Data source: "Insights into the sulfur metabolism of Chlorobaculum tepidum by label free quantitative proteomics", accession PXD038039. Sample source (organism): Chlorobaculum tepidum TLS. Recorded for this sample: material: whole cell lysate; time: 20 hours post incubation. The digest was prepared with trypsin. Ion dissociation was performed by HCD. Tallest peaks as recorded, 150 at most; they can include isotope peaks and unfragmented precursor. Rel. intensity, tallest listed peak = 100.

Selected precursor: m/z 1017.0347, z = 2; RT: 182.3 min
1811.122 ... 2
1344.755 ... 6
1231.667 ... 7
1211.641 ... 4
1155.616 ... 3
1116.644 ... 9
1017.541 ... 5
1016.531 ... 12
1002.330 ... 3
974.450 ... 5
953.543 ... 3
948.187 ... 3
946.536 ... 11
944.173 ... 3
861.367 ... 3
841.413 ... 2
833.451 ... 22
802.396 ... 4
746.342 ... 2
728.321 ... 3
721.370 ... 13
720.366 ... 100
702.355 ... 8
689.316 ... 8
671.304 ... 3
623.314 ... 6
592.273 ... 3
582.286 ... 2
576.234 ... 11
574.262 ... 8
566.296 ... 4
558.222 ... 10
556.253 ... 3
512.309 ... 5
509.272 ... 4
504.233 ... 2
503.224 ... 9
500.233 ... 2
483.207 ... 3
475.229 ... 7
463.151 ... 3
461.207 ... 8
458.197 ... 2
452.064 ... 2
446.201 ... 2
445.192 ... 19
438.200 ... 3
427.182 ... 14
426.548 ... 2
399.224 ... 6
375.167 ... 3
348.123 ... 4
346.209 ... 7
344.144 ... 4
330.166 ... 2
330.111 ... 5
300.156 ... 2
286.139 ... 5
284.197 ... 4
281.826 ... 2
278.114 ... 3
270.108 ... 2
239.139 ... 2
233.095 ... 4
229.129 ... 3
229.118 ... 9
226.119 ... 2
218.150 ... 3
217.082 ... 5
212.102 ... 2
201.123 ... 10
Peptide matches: {"DIDTMILDGLIIPGGYGAAK": "99%"}
Modifications: none
Formula: C91H149N21O29S
Source protein: Es1 family protein (CT1680, Q8KBV2)
Peaks accounted for: a2 = 201.123, int(PGG) = 212.102, int(DT) = 217.082, y2 = 218.150, b2 = 229.118, int(TM) = 233.095, int(GGY) = 278.114, int(GLI) = 284.197, int(LDG) = 286.139, int(DTM-H2O) = 330.111, int(IDT) = 330.166, b3 = 344.144, y4 = 346.209, int(DTM) = 348.123, int(PGGY) = 375.167, int(ILDG) = 399.224, b4-H2O = 427.182, b4 = 445.192, int(IDTM) = 461.207, int(PGGYGA) = 503.224, y5 = 509.272, b5-H2O = 558.222, y6 = 566.296, b5 = 576.234, y7 = 623.314, b6-H2O = 671.304, b6 = 689.316, y8 = 720.366, y8 13C = 721.370, b7 = 802.396, y9 = 833.451, y10 = 946.536, b9 = 974.450, y12 = 1116.644, y13 = 1231.667, y14 = 1344.755